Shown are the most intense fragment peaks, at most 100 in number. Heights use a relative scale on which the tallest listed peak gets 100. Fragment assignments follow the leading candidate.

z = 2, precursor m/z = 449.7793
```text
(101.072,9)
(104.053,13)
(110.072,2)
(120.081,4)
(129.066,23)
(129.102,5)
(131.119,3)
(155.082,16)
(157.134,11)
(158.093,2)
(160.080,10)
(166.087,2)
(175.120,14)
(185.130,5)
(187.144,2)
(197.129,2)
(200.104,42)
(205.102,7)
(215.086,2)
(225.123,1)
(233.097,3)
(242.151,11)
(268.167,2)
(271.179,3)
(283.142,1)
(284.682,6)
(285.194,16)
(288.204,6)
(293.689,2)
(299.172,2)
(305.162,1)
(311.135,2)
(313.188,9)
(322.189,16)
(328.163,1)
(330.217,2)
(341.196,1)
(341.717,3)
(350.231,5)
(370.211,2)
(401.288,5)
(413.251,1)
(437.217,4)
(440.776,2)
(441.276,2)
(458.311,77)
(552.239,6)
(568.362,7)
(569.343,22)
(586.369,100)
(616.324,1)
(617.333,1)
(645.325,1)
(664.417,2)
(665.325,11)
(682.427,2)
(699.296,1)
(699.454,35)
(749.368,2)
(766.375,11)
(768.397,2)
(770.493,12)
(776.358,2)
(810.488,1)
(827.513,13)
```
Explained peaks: 175.120 y1 +R, 288.204 y2 +L, 401.288 y3 +L, 458.311 y4 +G, 586.369 y5 +Q, 293.689 y5^2+, 699.454 y6 +L, 350.231 y6^2+, 770.493 y7 +A, 827.513 y8 +G, 129.066 b2 +AG, 200.104 b3 +A, 313.188 b4 +L, 158.093 y1-NH3, 271.179 y2-NH3, 569.343 y5-NH3, 682.427 y6-NH3, 341.717 y6-NH3^2+, 810.488 y8-NH3, 101.072 a2, 285.194 a4, 440.776 prec-H2O^2+, 157.134 AL-CO internal, 185.130 AL internal, 242.151 LQ internal, 299.172 LQG internal, 370.211 GALQ internal
Best hit: AGALQGLLR (firm, 99%)
Matched intensity: 73%; Bond coverage: 8 of 8; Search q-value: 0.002; Measured neutral mass: 897.544 Da; Cleavage: one end was not made by the enzyme

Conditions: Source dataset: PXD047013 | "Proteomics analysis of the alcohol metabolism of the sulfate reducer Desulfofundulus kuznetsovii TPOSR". The sample comes from Desulfofundulus sp. TPOSR. The study asks which enzymes a newly isolated thermophilic sulfate reducer uses to oxidise methanol, since its methyl transferase operon is incomplete. Cells were grown with sulfate and methanol, ethanol or lactate as electron donor, in medium with or without cobalt and vitamin B12, and whole-cell proteomes were compared by label-free quantification. The protein sample was treated with trypsin for digestion. How were the spectra acquired? On Orbitrap Exploris 480, using HCD.